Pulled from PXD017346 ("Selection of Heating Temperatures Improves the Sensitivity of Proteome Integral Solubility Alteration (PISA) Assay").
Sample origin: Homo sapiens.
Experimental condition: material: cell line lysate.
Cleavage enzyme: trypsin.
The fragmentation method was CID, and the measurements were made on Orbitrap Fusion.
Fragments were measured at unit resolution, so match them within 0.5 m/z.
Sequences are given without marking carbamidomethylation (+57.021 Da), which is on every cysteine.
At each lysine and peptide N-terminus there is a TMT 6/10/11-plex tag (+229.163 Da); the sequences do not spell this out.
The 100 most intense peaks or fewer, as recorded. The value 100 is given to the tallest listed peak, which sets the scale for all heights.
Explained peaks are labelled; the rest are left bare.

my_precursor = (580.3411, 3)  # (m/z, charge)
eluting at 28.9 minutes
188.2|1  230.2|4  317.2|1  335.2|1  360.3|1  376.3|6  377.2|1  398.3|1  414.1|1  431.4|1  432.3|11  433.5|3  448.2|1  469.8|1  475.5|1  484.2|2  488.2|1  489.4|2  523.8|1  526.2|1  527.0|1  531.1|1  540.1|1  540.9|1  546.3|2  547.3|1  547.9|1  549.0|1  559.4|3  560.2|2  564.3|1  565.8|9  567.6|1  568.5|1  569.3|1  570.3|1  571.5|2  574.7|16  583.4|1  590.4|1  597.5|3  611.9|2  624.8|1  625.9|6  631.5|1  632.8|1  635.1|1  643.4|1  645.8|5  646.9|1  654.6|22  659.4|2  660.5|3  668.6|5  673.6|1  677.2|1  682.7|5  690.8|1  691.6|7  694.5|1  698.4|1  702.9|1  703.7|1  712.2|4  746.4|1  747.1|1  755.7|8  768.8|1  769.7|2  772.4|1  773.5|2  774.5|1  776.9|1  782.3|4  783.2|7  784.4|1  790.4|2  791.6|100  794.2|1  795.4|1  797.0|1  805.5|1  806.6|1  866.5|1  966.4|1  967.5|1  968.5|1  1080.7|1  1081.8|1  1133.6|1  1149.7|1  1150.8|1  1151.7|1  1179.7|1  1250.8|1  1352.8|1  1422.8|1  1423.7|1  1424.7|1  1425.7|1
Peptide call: none found
Observed mass: 1738.001 Da